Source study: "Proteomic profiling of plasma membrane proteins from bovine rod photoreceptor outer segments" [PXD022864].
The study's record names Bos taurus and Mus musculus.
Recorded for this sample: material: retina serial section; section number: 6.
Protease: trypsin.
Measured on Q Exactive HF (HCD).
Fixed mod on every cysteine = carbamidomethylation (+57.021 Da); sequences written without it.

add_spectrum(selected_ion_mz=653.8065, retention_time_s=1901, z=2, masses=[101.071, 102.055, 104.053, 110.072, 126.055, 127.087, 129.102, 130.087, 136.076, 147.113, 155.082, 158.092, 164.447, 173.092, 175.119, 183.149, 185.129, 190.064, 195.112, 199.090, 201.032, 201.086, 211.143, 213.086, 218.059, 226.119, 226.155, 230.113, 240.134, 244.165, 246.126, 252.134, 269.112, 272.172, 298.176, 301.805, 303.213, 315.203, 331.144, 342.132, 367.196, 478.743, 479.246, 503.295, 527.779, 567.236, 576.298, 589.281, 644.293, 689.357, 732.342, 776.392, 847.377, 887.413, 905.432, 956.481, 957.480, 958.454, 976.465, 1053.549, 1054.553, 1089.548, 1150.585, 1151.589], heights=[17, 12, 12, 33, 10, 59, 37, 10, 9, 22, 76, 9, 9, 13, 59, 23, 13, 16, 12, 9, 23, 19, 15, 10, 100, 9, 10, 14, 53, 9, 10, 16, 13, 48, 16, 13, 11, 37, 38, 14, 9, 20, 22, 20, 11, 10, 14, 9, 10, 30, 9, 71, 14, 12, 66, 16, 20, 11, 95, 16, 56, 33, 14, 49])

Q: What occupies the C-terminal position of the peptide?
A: R = arginine.

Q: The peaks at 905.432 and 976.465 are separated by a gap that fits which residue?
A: Gap 71.033: alanine (A), residue mass 71.037.

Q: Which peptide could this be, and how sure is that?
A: GCLAESGEQTVR, 99%

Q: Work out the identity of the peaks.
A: 218.059: b2 | 976.465: y9 | 776.392: y7 | 905.432: y8 | 175.119: y1 | 331.144: b3 | 1089.548: y10 | 689.357: y6 | 503.295: y4 | 101.071: imm. Q | 190.064: a2 | 102.055: imm. E | 887.413: y8-H2O | 958.454: y9-H2O | 158.092: y1-NH3

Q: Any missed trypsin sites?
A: Missed sites: 0.

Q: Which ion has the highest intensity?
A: The peak at m/z 218.059 is assigned to b2, which represents the first 2 residues (GC), charge 1+.

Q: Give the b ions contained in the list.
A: b2 and b3.